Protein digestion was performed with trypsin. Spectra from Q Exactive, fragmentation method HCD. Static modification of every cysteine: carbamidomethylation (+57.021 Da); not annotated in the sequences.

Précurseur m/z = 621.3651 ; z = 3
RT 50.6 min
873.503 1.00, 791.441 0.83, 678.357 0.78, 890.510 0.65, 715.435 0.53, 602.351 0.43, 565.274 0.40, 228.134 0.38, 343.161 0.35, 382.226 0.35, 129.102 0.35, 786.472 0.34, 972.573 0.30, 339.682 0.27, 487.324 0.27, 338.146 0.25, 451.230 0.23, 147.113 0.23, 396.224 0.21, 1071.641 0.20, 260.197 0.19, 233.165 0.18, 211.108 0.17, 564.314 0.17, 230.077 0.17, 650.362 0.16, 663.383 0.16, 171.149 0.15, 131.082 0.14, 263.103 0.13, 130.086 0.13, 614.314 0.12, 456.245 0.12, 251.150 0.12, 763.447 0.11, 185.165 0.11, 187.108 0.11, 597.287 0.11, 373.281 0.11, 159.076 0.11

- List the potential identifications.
  VQAEHLIVVSAIDNLLK
Posterior probability: 99%
Runners-up: none

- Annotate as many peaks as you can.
  873.50 [y8]; 791.44 [b7]; 678.36 [b6]; 890.51 [b8]; 715.44 [y6]; 602.35 [y5]; 565.27 [b5]; 228.13 [b2]; 343.16 [internal-IDN]; 129.10 [y1-H2O]; 786.47 [y7]; 972.57 [y9]; 339.68 [b6(2+)]; 487.32 [y4]; 338.15 [internal-AEH]; 451.23 [internal-AEHL]; 147.11 [y1]; 396.22 [b7(2+)]; 1071.64 [y10]; 260.20 [y2]; 211.11 [b2-NH3]; 230.08 [internal-DN]; 650.36 [a6]; 131.08 [internal-SA-CO]; 130.09 [y1-NH3]; 456.25 [internal-IDNL]; 251.15 [internal-HL]; 763.45 [a7]; 187.11 [internal-VS]; 373.28 [y3]; 159.08 [internal-SA]

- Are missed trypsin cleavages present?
  None.

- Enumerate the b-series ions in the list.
  b2, b5, b6, b7 and b8.